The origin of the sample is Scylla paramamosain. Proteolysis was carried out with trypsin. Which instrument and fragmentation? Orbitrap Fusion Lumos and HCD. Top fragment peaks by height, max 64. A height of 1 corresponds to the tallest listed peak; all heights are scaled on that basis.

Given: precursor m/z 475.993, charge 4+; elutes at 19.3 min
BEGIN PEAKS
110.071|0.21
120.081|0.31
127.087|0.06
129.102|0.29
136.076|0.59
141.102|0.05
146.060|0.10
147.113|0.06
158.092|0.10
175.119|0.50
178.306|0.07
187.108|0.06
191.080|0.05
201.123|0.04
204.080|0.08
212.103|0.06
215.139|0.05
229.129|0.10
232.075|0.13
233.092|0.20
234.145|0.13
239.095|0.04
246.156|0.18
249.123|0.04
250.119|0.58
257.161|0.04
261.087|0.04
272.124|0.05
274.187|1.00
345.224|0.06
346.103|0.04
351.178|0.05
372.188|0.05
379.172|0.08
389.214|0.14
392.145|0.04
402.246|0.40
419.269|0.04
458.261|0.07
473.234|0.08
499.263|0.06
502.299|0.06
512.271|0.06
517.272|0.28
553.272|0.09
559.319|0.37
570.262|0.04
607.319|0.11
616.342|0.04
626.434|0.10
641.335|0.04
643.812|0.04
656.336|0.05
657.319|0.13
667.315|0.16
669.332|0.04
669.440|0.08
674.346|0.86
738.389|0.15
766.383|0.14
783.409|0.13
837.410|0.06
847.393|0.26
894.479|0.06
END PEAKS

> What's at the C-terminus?
Arginine, R.

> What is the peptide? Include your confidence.
PSRPDNVKFEDVDGVAR (0.99)

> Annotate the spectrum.
y1 (175.119); y2 (246.156); y3 (345.224); y4 (402.246); y5 (517.272); y6 (616.342); b5 (553.272); b6 (667.315); b7 (766.383); b8 (894.479); y1-NH3 (158.092); y2-NH3 (229.129); y5-H2O (499.263); b9-H2O²⁺ (512.271); a7 (738.389); internal VDG (272.124); internal FED (392.145); F immonium (120.081)

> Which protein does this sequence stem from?
Tyrosinase copper-binding domain-containing protein (O3P69_015363, A0AAW0T582), residues 292 to 308.

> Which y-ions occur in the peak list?
y1, y2, y3, y4, y5 and y6.

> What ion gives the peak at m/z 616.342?
m/z 616.342 is y6: the last 6 residues (VDGVAR), charge 1+.

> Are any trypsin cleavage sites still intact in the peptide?
After K8; 1 in total.